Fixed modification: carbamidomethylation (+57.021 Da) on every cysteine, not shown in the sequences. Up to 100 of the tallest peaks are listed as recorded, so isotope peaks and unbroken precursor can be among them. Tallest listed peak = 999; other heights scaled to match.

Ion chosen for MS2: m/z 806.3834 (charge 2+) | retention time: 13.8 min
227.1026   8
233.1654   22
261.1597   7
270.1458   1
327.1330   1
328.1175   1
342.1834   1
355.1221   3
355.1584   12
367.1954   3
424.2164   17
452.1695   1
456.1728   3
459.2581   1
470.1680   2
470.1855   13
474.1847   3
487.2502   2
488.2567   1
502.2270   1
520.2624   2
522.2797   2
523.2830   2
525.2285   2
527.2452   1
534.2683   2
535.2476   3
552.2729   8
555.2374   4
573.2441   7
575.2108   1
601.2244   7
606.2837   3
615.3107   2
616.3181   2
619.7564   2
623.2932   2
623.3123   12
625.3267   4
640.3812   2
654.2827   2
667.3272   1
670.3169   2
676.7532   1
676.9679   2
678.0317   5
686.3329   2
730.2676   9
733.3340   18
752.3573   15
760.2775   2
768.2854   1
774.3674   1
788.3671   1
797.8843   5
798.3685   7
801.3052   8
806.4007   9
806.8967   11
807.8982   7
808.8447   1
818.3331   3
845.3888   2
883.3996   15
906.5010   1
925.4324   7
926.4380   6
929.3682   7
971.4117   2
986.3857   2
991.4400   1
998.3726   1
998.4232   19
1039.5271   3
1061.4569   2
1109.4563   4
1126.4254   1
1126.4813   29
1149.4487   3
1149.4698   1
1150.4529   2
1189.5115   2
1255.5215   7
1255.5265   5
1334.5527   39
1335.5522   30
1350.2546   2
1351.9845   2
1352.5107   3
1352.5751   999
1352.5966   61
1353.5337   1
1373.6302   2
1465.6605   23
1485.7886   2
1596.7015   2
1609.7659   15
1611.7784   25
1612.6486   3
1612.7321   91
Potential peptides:
- ESQEVLQQM(ox)ASAFK - weak, 60%
Peak identities: 327.1330 b3-18, 328.1175 b3-17, 456.1728 b4-18, 474.1847 b4, 520.2624 y9^2, 555.2374 b5-18, 573.2441 b5, 625.3267 y11-18^2, 670.3169 y6, 686.3329 b6, 797.8843 precursor-17^2, 798.3685 y7, 925.4324 b8-17, 926.4380 b8-17 M+1, 1039.5271 y9, 1465.6605 b13, 1611.7784 precursor
Apparently also in the isolation window: FIPEQDMEAQGYGK, 2+, precursor 806.87. Ions: 261.1597 b2, 367.1954 y3, 424.2164 y4, 615.3107 b5, 623.3123 y6, 752.3573 y7, 883.3996 y8, 998.4232 y9, 1061.4569 b9, 1126.4813 y10, 1189.5115 b10, 1255.5265 y11, 1352.5751 y12

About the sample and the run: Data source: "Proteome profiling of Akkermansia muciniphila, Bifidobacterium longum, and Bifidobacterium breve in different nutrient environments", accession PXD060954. Sampled organism(s): Akkermansia muciniphila ATCC BAA-835. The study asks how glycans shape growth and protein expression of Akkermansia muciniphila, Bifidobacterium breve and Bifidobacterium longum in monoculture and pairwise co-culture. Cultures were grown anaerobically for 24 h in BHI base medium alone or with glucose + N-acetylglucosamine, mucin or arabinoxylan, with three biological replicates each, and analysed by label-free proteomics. Sample details: strain: ATCC BAA-835; treatment: monoculture; medium: BHI base medium; material: cell pellet; time: 24 h. The proteins underwent trypsin digestion. Source instrument: timsTOF Pro.